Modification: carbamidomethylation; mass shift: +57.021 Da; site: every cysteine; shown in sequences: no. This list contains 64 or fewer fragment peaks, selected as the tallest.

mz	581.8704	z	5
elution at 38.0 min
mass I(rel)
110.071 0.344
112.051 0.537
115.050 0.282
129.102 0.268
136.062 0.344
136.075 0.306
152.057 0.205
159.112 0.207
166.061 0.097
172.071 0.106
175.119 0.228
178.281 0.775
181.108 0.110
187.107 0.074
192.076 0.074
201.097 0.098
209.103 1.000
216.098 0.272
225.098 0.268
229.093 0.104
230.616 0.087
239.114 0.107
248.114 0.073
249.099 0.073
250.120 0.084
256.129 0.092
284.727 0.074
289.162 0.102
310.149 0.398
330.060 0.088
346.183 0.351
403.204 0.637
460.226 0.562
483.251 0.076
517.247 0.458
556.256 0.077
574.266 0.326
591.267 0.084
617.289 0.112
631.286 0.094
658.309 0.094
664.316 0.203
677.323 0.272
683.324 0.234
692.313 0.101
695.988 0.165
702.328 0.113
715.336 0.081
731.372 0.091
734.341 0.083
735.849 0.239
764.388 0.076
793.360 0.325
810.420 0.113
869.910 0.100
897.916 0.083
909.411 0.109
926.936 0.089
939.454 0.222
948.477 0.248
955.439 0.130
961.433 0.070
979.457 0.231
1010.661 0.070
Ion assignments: {"y1": 175.119, "y3": 289.162, "y4": 346.183, "y5": 403.204, "y6": 460.226, "y6(2+)": 230.616, "y7": 517.247, "y8": 574.266, "y9": 631.286, "b2": 209.103, "b3": 310.149, "a2": 181.108, "int GGG": 172.071, "int GGGG": 229.093, "int TPG": 256.129, "imm(H)": 110.071, "imm(Y)": 136.075}
Suggested sequence: AHTPTPGIYMGRPTHSGGGGGGGGGGGGGGGGGGR [90%]
Mods: none; Calculated monoisotopic mass: 2904.3182 Da; Mass error: -0.9 ppm; Matched intensity: 40%; Organism: Mus musculus; Observed mass: 2904.316 Da

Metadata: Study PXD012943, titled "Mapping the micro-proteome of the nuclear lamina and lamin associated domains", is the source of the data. The specimen is from Mus musculus. The digesting enzyme was trypsin. Acquisition details: instrument LTQ Orbitrap, fragmentation HCD.